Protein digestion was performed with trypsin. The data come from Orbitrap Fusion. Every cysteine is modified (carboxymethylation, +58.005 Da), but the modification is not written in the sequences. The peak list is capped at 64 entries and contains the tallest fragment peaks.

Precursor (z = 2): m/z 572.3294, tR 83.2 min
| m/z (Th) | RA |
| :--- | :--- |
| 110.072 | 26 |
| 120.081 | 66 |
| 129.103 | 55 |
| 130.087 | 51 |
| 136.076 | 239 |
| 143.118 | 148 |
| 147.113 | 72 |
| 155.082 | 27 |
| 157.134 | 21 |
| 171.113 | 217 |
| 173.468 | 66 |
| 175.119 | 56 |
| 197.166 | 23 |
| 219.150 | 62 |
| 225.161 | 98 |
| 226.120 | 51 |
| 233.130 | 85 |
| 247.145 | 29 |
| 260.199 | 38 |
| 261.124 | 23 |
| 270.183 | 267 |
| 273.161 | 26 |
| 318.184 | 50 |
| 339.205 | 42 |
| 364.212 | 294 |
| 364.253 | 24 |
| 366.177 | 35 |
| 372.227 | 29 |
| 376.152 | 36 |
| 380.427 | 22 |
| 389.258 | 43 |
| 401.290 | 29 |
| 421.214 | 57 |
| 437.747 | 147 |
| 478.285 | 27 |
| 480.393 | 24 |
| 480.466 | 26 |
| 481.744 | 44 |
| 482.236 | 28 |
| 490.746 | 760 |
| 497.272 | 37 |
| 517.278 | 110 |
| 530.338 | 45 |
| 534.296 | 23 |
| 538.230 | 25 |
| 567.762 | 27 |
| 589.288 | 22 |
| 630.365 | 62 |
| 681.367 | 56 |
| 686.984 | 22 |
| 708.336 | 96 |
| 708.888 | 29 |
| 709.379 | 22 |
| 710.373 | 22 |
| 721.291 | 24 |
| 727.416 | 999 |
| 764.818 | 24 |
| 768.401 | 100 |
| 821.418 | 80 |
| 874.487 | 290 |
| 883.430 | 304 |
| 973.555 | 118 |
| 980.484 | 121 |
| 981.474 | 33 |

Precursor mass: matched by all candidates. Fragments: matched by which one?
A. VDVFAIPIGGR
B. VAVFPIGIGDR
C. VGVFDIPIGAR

Answer: B

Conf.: 99%
Labelled peaks: 120.08 is imm(F), 143.12 is a_2, 171.11 is b_2, 175.12 is y_1, 219.15 is int(VF-CO), 247.15 is int(VF), 270.18 is b_3, 318.18 is int(AVF), 364.21 is y_7²⁺, 437.75 is y_8²⁺, 517.28 is y_5, 630.37 is y_6, 727.42 is y_7, 874.49 is y_8, 973.56 is y_9